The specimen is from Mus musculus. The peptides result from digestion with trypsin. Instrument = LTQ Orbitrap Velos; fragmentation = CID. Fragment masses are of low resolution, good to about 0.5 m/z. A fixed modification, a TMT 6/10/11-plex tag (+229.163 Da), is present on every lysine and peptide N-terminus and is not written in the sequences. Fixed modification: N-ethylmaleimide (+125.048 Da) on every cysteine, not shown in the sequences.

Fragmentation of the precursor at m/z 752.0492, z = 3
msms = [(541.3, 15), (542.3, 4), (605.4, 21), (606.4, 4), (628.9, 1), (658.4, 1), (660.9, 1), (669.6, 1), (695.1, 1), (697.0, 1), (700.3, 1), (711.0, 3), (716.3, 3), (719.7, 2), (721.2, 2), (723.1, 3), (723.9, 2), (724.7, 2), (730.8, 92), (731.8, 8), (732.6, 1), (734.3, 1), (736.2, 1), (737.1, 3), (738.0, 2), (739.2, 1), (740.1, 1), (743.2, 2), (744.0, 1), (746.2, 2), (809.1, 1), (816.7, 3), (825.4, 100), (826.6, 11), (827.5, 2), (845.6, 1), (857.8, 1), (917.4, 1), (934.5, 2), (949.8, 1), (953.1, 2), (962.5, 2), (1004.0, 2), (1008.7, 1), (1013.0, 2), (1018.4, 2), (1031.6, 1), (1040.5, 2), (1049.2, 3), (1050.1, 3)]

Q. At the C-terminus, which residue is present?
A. That is arginine (R).

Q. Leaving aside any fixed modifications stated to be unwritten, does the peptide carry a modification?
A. Yes, list oxidation on M13.

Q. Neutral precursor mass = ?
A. Take the m/z, subtract 1.00728, multiply what remains by 3, and you get 2253.126 Da.

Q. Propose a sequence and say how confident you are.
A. TCVFEKENDPSVM(+15.99)R
ID confidence: 0.95

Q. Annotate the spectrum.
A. 541.3 (b2-H2O) | 542.3 (b2-H2O iso1) | 605.4 (y5) | 606.4 (y5 iso1) | 711.0 (b7²⁺) | 825.4 (b9²⁺) | 934.5 (b5)

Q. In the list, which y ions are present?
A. y5.

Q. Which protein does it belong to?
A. Acetyl-CoA carboxylase 1 (Acaca, Q5SWU9), residues 741 to 754.